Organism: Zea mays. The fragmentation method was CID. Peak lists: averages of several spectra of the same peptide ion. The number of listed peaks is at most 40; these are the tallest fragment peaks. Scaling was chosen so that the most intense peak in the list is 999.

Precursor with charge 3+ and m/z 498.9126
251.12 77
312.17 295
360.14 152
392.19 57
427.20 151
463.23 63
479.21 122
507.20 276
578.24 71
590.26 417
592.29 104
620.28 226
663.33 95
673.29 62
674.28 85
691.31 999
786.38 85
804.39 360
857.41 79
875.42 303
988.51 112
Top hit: PMMFLALTYDHR (confidence 0.99)
Molecular formula: C68H103N17O17S2 | Intensity explained: 60% | Bonds covered: 6 of 11
Peak assignments:
mz,ion
312.17,y2
427.20,y3
590.26,y4
875.42,y7
988.51,y8
360.14,b3
507.20,b4
620.28,b5
673.29,y5-H2O
674.28,y5-NH3
857.41,y7-H2O
479.21,a4
592.29,a5
392.19,MFL internal
463.23,MFLA internal